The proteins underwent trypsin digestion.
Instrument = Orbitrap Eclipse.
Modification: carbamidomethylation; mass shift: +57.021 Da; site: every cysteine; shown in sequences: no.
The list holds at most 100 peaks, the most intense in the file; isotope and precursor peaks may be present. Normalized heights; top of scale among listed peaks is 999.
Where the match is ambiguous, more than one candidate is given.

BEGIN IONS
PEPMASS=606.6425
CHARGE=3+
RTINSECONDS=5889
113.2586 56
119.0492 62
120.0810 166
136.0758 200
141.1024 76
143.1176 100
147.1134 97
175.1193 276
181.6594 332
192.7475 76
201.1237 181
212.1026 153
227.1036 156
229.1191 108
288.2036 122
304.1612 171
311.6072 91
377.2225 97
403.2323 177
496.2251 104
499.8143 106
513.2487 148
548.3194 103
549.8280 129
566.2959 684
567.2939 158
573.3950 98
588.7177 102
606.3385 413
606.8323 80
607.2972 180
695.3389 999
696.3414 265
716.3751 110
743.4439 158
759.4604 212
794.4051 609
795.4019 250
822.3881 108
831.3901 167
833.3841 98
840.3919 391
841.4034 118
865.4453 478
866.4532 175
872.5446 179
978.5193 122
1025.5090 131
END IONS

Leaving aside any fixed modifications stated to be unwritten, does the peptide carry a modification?
No, none to report.

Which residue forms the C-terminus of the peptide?
Arginine, i.e. R.

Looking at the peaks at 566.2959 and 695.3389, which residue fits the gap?
The interval measures 129.0430 and matches glutamate (E), residue mass 129.0426.

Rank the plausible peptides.
LGPNMTPELAVEYVER - confident, 99%

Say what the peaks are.
- 136.0758: immonium Y
- 143.1176: a2
- 175.1193: y1
- 201.1237: internal VE-CO
- 212.1026: internal PN
- 227.1036: internal PE
- 229.1191: internal VE
- 304.1612: y2
- 403.2323: y3
- 496.2251: b5-NH3
- 513.2487: b5
- 566.2959: y4
- 567.2939: y4 M+1
- 695.3389: y5
- 696.3414: y5 M+1
- 794.4051: y6
- 795.4019: y6 M+1
- 822.3881: b8-H2O
- 840.3919: b8
- 865.4453: y7
- 866.4532: y7 M+1
- 978.5193: y8

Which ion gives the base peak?
The peak at m/z 695.3389 is assigned to y5, which represents the last 5 residues (EYVER), charge 1+.

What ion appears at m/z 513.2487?
The signal at m/z 513.2487 is annotated b5: the first 5 residues (LGPNM), charge 1+.

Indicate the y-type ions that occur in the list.
y1, y2, y3, y4, y5, y6, y7 and y8.

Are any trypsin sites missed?
No site was missed.